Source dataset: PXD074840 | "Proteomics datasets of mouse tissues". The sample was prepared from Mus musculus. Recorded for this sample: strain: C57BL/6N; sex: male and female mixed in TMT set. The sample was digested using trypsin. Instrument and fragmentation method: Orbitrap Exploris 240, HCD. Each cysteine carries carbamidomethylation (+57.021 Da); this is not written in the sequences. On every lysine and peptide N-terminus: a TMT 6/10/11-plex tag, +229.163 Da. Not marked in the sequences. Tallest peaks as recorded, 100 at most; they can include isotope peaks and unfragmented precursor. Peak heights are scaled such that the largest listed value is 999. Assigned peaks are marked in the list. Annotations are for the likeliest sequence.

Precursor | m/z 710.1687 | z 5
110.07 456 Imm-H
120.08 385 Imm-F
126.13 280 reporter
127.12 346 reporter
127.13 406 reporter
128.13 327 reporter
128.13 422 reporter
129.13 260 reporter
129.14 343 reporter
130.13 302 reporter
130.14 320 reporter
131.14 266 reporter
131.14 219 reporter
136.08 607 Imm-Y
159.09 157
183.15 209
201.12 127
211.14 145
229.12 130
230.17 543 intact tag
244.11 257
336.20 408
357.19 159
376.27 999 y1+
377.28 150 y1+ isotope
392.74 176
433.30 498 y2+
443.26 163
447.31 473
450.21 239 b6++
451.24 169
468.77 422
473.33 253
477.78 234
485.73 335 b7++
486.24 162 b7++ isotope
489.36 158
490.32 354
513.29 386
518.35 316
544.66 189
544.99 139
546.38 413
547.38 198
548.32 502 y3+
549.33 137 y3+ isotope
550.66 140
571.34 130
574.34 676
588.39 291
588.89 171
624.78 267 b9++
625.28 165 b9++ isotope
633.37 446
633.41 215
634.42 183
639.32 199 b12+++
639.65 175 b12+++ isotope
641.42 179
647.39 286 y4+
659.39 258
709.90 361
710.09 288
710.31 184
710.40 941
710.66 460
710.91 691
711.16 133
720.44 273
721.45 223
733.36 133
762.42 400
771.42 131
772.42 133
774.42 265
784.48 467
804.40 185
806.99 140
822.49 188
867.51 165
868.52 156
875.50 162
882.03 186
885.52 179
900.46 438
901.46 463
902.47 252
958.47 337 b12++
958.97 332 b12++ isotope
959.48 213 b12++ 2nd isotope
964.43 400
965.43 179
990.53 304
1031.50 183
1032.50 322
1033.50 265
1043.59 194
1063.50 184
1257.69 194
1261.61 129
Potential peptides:
- GTHMENAYDFYKPNLASEYPLVDGK, confident, 99%
Chemical formula: C153[13C]12H247N34[15N]3O47S
Calculated monoisotopic mass: 3545.8109 Da
Precursor error: -1.1 ppm
Intensity explained: 36%
Backbone bonds with an ion: 8 of 24
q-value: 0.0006
Species: Mus musculus
Neutral mass: 3545.807 Da
Further peaks fit a co-eluting peptide: NVQAEEMVEFSSGLK (3+, m/z 709.38): 489.36 [y2+], 546.38 [y3+], 571.34 [b3+], 633.41 [y4+], 720.44 [y5+], 771.42 [b5+], 867.51 [y6+], 900.46 [b6+], 1031.50 [b7+]